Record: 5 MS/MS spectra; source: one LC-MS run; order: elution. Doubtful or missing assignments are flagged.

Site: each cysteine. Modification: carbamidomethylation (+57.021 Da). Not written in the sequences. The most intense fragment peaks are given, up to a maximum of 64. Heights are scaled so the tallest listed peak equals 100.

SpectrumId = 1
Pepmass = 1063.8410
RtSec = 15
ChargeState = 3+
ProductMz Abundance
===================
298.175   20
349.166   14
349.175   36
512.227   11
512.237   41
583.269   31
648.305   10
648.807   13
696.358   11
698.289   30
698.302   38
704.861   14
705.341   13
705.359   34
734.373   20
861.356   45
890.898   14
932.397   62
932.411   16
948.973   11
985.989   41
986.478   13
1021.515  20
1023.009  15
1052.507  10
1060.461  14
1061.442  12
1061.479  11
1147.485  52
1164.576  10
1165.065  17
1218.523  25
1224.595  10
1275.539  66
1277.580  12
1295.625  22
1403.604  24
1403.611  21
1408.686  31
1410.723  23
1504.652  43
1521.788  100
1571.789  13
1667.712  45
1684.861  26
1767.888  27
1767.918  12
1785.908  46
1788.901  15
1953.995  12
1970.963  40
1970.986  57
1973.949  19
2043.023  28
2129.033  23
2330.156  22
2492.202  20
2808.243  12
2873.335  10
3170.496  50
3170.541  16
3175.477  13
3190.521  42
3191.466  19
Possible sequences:
1) LTTPYGTFNTQAIIYTQGASQAYDAYDSK via the M+1 peak, probability 0.90
Peak labels: {"298.175": "b3-H2O", "349.175": "y3", "512.237": "y4", "583.269": "y5", "698.302": "y6", "734.373": "b7", "861.356": "y7", "890.898": "y16(2+)", "932.397": "y8", "1060.461": "y9", "1147.485": "y10", "1218.523": "y11", "1224.595": "b11", "1275.539": "y12", "1295.625": "b12", "1403.604": "y13", "1408.686": "b13", "1504.652": "y14", "1521.788": "b14", "1667.712": "y15", "1684.861": "b15", "1767.888": "b16-H2O", "1785.908": "b16", "1953.995": "b18-NH3", "1970.986": "b18", "2129.033": "b20", "2873.335": "y26"}

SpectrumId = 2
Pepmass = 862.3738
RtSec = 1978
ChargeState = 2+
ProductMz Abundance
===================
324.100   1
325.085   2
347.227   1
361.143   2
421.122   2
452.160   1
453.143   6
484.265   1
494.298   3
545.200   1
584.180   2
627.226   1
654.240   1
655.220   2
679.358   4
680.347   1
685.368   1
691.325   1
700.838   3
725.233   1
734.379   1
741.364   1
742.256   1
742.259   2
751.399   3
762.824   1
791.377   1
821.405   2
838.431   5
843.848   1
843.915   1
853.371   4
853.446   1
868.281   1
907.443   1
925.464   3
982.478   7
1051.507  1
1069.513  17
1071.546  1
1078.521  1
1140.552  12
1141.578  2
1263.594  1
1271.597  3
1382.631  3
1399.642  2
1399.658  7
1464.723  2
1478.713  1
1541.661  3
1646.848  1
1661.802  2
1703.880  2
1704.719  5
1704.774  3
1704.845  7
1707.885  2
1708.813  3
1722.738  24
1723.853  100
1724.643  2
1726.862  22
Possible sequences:
1) YCQ[Deamidated]MASGSSAGEFISK, probability 0.75
Peak labels: {"324.100": "b2", "347.227": "y3", "421.122": "int(CQ[Deamidated]M)", "453.143": "b3", "494.298": "y4", "584.180": "b4", "627.226": "a5", "655.220": "b5", "725.233": "b6-NH3", "734.379": "y7-NH3", "742.256": "b6", "751.399": "y7", "821.405": "y8-NH3", "838.431": "y8", "853.371": "parent-H2O(2+)", "907.443": "y9-H2O", "925.464": "y9", "982.478": "y10", "1051.507": "y11-H2O", "1069.513": "y11", "1140.552": "y12", "1271.597": "y13", "1382.631": "y14-H2O"}

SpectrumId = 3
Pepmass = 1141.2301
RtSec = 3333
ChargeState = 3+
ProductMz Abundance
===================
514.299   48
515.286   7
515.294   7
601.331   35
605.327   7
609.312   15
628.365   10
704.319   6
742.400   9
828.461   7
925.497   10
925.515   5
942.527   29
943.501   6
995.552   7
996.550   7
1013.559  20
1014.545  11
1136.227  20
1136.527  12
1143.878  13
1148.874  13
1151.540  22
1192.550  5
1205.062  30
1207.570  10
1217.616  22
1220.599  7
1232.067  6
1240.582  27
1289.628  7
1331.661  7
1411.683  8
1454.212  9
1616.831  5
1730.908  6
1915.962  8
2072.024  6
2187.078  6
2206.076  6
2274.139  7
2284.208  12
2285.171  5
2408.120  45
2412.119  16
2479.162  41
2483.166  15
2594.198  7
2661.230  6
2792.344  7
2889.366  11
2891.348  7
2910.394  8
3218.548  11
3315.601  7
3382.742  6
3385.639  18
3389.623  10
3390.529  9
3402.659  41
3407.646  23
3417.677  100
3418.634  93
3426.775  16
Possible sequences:
1) ISNSILNTVAPN[Deamidated]SSAFIDASSNPEYNLSPNVGK, probability 0.30
2) ISNSILNTVAPNSSAFIDASSNPEYNLSPNVGK via the M+1 peak, probability 0.25
3) ISNSILNTVAPNSSAFIDASSN[Deamidated]PEYNLSPNVGK, probability 0.10
Peak labels for the first candidate: {"514.299": "y5", "515.286": "b5", "601.331": "y6", "609.312": "y11(2+)", "628.365": "b6", "742.400": "b7", "828.461": "y8", "925.497": "b9-NH3", "942.527": "b9", "995.552": "b10-H2O", "996.550": "b10-NH3", "1013.559": "b10", "1205.062": "y23(2+)", "1217.616": "y11", "1232.067": "y24-NH3(2+)", "1240.582": "y24(2+)", "1331.661": "y12", "1454.212": "y28(2+)", "1730.908": "b17", "2187.078": "b22-H2O", "2594.198": "b25", "2889.366": "y28-H2O", "2891.348": "b28-NH3", "3218.548": "b31"}

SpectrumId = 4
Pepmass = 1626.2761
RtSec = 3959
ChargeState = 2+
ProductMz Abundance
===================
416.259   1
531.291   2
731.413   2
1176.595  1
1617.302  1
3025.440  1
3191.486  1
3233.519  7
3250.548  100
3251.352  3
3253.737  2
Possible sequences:
1) VQTALQSMLN[Deamidated]GFYDSGTNFPANYSIDIQR, probability 0.25
2) VQTALQSMLNGFYDSGTNFPANYSIDIQR via the M+1 peak, probability 0.05
3) VQ[Deamidated]TALQSMLNGFYDSGTNFPANYSIDIQR, probability 0.05
4) VQTALQ[Deamidated]SMLNGFYDSGTNFPANYSIDIQR, probability 0.05
Peak labels for the first candidate: {"416.259": "y3", "531.291": "y4", "731.413": "y6", "1176.595": "y10"}

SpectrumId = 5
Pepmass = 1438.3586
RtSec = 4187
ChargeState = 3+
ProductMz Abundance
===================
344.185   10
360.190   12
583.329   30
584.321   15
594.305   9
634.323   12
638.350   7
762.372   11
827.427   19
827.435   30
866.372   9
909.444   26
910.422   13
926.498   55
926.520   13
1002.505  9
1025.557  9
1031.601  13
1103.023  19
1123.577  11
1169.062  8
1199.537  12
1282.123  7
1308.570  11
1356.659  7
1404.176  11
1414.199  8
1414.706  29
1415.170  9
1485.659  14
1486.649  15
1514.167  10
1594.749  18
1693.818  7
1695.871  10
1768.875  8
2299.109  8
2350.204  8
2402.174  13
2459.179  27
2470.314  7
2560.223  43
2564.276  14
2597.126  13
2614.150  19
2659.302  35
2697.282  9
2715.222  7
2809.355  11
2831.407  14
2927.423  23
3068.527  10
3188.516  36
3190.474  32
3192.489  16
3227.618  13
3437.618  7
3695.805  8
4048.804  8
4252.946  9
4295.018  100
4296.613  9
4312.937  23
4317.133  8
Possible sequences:
1) MDFSNASLGYLNATPAVTGPVDLNFTNTNYTIFQGTNNTK via the M+1 peak, probability 0.65
2) MDFSNASLGYLN[Deamidated]ATPAVTGPVDLNFTNTNYTIFQGTNNTK, probability 0.25
Peak labels for the first candidate: {"634.323": "y6", "762.372": "y7", "866.372": "b8", "909.444": "y8", "1123.577": "y10", "1199.537": "b11", "1356.659": "y25-H2O(2+)", "1414.199": "y26(2+)", "1414.706": "y26(2+)+i", "1485.659": "b14", "2402.174": "y21", "2459.179": "y22", "2560.223": "y23", "2659.302": "y24", "2697.282": "b26", "2809.355": "y26-H2O"}

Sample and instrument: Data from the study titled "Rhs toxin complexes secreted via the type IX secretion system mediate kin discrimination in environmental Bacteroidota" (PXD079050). Species: Chryseobacterium nematophagum. Experimental condition: material: culture supernatant (secreted proteins); genotype: wild type; time: overnight culture; extract: TCA precipitation. Digestion: trypsin. The instrument used was timsTOF HT.